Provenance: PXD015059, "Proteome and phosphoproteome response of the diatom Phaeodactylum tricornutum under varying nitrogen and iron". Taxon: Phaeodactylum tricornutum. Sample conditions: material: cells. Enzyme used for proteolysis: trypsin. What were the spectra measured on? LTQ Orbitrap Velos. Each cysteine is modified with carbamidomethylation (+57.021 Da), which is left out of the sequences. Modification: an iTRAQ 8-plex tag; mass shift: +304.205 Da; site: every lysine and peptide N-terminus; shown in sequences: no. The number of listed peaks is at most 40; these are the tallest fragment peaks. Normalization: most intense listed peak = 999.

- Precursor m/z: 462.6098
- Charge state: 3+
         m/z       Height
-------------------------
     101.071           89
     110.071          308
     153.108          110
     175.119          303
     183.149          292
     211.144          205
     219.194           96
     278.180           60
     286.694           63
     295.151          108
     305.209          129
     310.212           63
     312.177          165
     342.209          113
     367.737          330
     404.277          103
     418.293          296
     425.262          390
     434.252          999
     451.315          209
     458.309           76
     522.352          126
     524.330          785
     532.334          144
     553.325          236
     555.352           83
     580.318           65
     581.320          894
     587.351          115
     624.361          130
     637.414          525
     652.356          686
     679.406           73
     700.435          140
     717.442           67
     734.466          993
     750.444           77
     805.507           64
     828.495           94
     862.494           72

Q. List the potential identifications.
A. EFAPLVLHR
Chance of being right: 0.99

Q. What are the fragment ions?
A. imm. H 110.07, y1+ 175.12, internal PL-CO 183.15, internal PL 211.14, y2-NH3+ 295.15, internal PLV 310.21, y2+ 312.18, y6++ 367.74, y3+ 425.26, b1+ 434.25, y4+ 524.33, a2+ 553.33, b2+ 581.32, a3+ 624.36, y5+ 637.41, b3+ 652.36, y6-NH3+ 717.44, y6+ 734.47, y7+ 805.51, b5+ 862.49

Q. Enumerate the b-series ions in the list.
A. b1, b2, b3 and b5.

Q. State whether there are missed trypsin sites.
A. None present.